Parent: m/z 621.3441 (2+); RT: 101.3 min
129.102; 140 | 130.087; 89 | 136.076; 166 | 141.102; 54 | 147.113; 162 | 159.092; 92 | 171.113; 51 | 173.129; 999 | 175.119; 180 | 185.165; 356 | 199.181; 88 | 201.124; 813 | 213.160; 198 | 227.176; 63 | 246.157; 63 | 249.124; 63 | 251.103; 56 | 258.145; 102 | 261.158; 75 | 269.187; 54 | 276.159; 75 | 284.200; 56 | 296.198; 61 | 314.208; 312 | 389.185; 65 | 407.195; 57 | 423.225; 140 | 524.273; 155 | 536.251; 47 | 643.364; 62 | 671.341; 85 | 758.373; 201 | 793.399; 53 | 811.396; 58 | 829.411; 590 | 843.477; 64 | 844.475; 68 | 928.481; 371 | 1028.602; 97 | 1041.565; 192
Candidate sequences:
* SLLVASFTFEK	0.99
Chemical formula: C59H92N12O17 | Calculated monoisotopic mass: 1240.6703 Da | Precursor error: +2.7 ppm | Intensity explained: 82% | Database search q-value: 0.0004 | Measured neutral mass: 1240.674 Da | Order not fixed by the main ion series: S1-L2
Annotated peaks: a2 173.129, b2 201.124, y7 829.411, y8 928.481, internal LV-CO 185.165, b3 314.208, y6 758.373, internal LV 213.160, y9 1041.565, y1 147.113, y4 524.273, y3 423.225, y1-H2O 129.102, y2-H2O 258.145, y1-NH3 130.087, internal LL-CO 199.181, y5 671.341, y2 276.159, internal LL 227.176, internal FT 249.124, b3-H2O 296.198, y7-H2O 811.396, internal ASFT 407.195, internal LVA 284.200, internal VA 171.113

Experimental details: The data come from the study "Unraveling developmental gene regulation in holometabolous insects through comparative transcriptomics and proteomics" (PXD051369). Species sampled: Bombyx mori. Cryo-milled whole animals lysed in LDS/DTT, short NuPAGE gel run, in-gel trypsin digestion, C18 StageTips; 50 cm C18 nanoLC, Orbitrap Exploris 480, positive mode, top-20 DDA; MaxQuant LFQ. Recorded for this sample: material: whole animal; time: pupa, day 3 post-pupation; stage: pupa. Peptides were generated by digestion with trypsin. How were the spectra acquired? On Orbitrap Exploris 480, using HCD.